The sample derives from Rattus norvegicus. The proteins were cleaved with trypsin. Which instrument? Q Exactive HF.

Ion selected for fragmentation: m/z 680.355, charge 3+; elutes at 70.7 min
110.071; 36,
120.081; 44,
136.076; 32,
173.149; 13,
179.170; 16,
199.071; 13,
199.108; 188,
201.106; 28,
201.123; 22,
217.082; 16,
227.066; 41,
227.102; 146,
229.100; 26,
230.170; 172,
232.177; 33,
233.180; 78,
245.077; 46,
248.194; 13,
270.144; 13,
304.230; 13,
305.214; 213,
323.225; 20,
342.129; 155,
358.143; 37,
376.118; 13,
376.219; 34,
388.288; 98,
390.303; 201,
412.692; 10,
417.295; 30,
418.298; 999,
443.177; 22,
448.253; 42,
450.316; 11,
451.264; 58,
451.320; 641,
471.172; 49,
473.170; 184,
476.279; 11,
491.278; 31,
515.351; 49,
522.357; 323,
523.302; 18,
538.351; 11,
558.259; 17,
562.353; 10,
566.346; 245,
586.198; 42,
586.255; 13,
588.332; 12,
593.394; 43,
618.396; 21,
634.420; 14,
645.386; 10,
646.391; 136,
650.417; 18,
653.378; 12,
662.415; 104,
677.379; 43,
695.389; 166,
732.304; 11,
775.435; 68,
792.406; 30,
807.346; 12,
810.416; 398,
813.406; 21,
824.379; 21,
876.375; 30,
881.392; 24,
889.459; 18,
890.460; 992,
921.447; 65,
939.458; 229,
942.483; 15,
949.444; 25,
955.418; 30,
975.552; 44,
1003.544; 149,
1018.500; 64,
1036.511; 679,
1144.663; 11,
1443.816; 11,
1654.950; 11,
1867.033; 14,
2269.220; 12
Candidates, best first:
1. (+304.21)-IPMEDIPEDEDK(+304.21) - 0.99
Elemental formula: C76[13C]14H145N15[15N]4O31S | Theoretical neutral mass: 2038.0426 Da | Explained intensity: 79% | Cleavages seen: 11 of 11 | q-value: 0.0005 | Organism: Rattus norvegicus | Observed mass: 2038.043 Da
Annotated peaks:
- 451.32: y1
- 566.35: y2
- 695.39: y3
- 810.42: y4
- 939.46: y5
- 1036.51: y6
- 418.30: b1
- 515.35: b2
- 646.39: b3
- 775.44: b4
- 890.46: b5
- 1003.54: b6
- 677.38: y3-18
- 792.41: y4-18
- 921.45: y5-18
- 1018.50: y6-18
- 390.30: a1
- 618.40: a3
- 975.55: a6
- 199.11: int. PE-28
- 201.11: int. PM-28
- 217.08: int. ED-28
- 227.07: int. ED-18
- 227.10: int. PE
- 229.10: int. PM
- 245.08: int. ED
- 342.13: int. PED
- 358.14: int. PME
- 376.12: int. MED
- 471.17: int. PEDE
- 473.17: int. PMED
- 586.20: int. PEDED
- 586.26: int. PMEDI
- 305.21: whole tag